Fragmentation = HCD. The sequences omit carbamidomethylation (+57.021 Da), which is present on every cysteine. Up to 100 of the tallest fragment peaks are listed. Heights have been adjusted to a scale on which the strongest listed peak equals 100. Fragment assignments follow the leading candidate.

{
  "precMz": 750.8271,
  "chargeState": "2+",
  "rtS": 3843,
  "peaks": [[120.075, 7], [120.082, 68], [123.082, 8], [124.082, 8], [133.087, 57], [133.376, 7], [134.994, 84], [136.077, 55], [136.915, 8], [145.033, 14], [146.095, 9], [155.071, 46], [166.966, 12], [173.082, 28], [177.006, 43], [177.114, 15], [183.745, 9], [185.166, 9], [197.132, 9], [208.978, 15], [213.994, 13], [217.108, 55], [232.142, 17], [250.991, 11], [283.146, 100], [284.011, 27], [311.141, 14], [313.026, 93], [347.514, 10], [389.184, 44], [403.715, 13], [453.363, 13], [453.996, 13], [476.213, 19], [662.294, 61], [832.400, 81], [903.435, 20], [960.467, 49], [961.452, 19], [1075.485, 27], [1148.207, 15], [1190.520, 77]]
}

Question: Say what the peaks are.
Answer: 232.142: y2, 476.213: y4, 662.294: y5, 832.400: y7, 903.435: y8, 960.467: y9, 1075.485: y10, 1190.520: y11, 311.141: b2, 283.146: a2, 120.082: immonium F, 136.077: immonium Y

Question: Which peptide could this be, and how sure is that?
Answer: FYDDGAGLWEDGR (0.99)

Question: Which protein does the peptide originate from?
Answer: Cyclic AMP-responsive element-binding protein 3-like protein 1 (CREB3L1, Q96BA8), residues 427 to 439.